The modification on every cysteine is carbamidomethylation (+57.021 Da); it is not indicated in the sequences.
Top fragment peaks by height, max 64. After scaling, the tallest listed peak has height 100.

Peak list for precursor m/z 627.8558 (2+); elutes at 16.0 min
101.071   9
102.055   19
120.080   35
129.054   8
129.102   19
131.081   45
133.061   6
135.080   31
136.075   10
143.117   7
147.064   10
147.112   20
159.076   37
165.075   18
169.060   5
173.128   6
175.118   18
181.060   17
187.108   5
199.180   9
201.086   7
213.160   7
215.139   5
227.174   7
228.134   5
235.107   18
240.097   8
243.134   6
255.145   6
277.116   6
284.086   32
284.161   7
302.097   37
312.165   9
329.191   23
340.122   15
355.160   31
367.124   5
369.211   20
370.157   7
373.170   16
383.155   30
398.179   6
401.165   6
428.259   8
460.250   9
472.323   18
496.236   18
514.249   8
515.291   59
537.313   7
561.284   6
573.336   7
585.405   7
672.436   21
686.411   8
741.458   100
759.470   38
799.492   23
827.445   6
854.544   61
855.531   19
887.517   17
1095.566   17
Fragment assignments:
102.06 a1+
159.08 a2+
169.06 b2-H2O+
175.12 y1+
187.11 internal SV
199.18 internal LL-CO
213.16 internal VL
227.17 internal LL
255.15 y2-NH3+
284.09 b3-H2O+
302.10 b3+
312.17 y3-NH3+
329.19 y3+
373.17 a4+
383.16 b4-H2O+
401.17 b4+
428.26 y4+
496.24 b5-H2O+
514.25 b5+
515.29 y5+
741.46 y7+
827.45 b8+
854.54 y8+
Sequence: EGDVLLISVGPR [0.99]
PTMs: none; Elemental formula: C55H95N15O18; Theoretical neutral mass: 1253.6980 Da; Precursor error: -0.7 ppm; Cleavages seen: 7 of 11; From protein: Aspartate--tRNA ligase, mitochondrial (maspS, Q55C99); Position in protein: 481-492; Organism: Dictyostelium discoideum; Measured neutral mass: 1253.697 Da; Residues the ladder does not order: E1-D3, G10-P11

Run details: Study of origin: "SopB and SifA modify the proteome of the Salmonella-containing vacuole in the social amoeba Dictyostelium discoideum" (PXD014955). The study's record names Dictyostelium discoideum and Salmonella enterica subsp. enterica serovar Typhimurium str. 14028S. Sample conditions: fraction: gel slice 4. The enzyme used for digestion was trypsin. Instrument = Q Exactive; fragmentation = HCD.